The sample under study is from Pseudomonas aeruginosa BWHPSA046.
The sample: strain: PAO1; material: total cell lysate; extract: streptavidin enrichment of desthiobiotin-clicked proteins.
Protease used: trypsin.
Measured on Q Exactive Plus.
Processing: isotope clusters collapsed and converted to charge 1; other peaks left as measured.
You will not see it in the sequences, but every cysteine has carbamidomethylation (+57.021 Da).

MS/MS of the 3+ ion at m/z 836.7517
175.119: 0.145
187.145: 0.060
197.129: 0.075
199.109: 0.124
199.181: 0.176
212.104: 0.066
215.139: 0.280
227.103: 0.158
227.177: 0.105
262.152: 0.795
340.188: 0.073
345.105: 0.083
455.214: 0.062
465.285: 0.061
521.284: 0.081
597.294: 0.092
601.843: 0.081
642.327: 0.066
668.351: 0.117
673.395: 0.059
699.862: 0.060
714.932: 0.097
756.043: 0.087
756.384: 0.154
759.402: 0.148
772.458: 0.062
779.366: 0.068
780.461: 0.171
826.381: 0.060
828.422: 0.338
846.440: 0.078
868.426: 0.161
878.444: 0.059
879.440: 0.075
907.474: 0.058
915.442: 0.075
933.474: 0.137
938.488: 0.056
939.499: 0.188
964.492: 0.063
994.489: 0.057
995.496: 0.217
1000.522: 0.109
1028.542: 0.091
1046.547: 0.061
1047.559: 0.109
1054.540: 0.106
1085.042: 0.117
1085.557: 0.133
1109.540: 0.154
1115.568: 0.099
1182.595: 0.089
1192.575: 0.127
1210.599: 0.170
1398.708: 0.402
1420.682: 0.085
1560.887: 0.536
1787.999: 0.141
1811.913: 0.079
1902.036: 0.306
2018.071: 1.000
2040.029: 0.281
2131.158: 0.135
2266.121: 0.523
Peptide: ELPELDLYHPWSLSPEQAVER, 99%
Modifications: none
Precursor mass error: +0.0 ppm
Matched intensity: 28%
Source protein: Metalloprotease PmbA (pmbA, A0A072ZPJ9)
Location: 119-139
Organism: Pseudomonas aeruginosa
Neutral mass: 2507.233 Da
Order not fixed by the main ion series: E1-L2, L5-D6, L7-H9, P10-W11, L13-S14, P15-E20
Fragment assignments: y19+ = 2266.121, y12+ = 1398.708, y7+ = 828.422, y17+ = 2040.029, a2+ = 215.139, y19+++ M+1 = 756.384, y1+ = 175.119, y18++ = 1085.042, y10+ = 1115.568, y9+ = 1028.542, y19+++ = 756.043, y15+ = 1811.913, b3+ = 340.188, y11-H2O++ = 642.327, int(PELD) = 455.214, y12++ = 699.862